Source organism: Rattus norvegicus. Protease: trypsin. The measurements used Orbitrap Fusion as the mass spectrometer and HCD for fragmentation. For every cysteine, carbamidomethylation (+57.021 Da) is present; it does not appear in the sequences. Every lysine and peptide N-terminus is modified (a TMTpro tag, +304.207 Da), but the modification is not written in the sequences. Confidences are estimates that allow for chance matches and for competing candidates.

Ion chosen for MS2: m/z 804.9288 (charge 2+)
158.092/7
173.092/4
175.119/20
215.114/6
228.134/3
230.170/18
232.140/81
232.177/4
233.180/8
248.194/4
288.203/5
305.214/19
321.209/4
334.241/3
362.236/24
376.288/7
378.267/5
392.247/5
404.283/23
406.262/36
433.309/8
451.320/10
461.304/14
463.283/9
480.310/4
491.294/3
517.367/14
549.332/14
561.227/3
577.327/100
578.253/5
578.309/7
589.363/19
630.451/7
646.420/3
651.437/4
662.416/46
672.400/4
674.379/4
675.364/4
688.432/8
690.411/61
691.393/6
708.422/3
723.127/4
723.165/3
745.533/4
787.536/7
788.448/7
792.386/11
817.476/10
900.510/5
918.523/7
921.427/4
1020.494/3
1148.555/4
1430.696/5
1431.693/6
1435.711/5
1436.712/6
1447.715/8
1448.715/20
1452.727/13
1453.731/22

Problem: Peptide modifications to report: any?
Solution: No reportable modification.

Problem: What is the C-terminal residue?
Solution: Arginine, symbol R.

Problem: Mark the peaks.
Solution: 175.12 (y1), 232.14 (y2), 578.25 (y6), 792.39 (y8), 921.43 (y9), 1020.49 (y10), 1148.56 (y11), 362.24 (b1), 461.30 (b2), 589.36 (b3), 688.43 (b4), 817.48 (b5), 918.52 (b6), 158.09 (y1-NH3), 215.11 (y2-NH3), 561.23 (y6-NH3), 900.51 (b6-H2O), 334.24 (a1), 433.31 (a2), 305.21 (cleaved tag)

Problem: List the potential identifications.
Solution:
* GVQVETISSGDGR [99%]

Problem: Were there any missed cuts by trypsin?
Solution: Count: 0.

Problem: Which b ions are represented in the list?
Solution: b1, b2, b3, b4, b5 and b6.

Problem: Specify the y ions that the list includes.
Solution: y1, y2, y6, y8, y9, y10 and y11.

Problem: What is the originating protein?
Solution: Peptidyl-prolyl cis-trans isomerase FKBP1A (Fkbp1a, Q62658), residues 2 to 14.